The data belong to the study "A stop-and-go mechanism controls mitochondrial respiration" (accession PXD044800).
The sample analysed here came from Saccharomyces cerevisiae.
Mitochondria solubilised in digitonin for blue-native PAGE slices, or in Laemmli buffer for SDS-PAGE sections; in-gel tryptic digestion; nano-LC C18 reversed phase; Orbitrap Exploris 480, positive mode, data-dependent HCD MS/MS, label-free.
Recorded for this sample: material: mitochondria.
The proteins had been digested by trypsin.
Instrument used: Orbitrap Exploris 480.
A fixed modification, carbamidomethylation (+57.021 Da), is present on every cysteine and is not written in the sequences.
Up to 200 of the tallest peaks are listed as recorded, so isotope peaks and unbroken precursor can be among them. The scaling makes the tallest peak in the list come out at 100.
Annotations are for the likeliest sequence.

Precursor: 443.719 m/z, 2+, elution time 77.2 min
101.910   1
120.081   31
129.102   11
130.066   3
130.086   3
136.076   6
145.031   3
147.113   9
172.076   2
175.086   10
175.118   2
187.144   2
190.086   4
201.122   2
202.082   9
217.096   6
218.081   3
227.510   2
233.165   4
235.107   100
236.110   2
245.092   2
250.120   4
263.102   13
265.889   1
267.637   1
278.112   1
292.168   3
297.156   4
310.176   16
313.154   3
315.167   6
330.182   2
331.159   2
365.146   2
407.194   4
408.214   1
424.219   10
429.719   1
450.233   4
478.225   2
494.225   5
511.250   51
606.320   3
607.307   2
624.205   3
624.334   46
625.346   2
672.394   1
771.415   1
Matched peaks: 120.08: imm(F), 129.10: y1-H2O, 130.09: y1-NH3, 136.08: imm(Y), 147.11: y1, 201.12: int IS, 202.08: int SN, 235.11: a2, 236.11: a2 isotope, 245.09: b2-H2O, 250.12: int NY-CO, 263.10: b2, 278.11: int NY, 297.16: int ISN-H2O, 310.18: y2, 315.17: int ISN, 365.15: int SNY, 407.19: y3-NH3, 424.22: y3, 494.23: y4-NH3, 511.25: y4, 606.32: y5-H2O, 607.31: y5-NH3, 624.33: y5
ID: DFISNYK [99%]
Mods: none | Chemical formula: C41H59N9O13 | Monoisotopic mass: 885.4232 Da | Measured neutral mass: 885.423 Da